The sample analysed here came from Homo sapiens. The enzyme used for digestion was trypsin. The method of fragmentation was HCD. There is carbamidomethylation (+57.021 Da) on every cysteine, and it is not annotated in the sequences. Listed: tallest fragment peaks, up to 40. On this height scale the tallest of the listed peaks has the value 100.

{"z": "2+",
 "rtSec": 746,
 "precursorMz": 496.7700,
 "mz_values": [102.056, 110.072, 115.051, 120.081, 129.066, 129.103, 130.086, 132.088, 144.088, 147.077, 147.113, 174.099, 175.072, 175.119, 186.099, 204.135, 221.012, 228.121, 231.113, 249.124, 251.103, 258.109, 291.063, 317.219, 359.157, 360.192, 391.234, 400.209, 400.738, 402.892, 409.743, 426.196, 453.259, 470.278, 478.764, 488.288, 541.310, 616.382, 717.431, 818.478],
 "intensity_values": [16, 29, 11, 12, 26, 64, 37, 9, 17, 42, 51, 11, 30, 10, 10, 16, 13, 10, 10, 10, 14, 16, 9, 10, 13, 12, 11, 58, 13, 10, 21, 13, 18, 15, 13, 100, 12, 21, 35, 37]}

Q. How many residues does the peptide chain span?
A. Its length is 9 residues.

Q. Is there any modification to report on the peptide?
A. No reportable modification.

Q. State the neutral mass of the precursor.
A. A neutral mass of 991.525 Da follows from (m/z − 1.00728) × 2.

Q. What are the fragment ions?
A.
| m/z | ion |
|---|---|
| 120.08 | Imm-F |
| 129.10 | y1-H2O |
| 130.09 | y1-NH3 |
| 147.08 | a2 |
| 147.11 | y1 |
| 175.07 | b2 |
| 258.11 | b3-H2O |
| 359.16 | b4-H2O |
| 391.23 | y3 |
| 400.74 | y7-H2O(2+) |
| 409.74 | y7(2+) |
| 453.26 | y8(2+) |
| 470.28 | y4-H2O |
| 488.29 | y4 |
| 616.38 | y5 |
| 717.43 | y6 |
| 818.48 | y7 |

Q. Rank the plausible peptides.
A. SSTTKPPFK
Confidence: fairly confident

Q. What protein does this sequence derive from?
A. Histidine-rich glycoprotein (HRG, P04196), residues 271 to 279.

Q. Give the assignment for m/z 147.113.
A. Identity of m/z 147.113: y1 - the last residue (K), charge 1+.

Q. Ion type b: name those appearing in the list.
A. b2.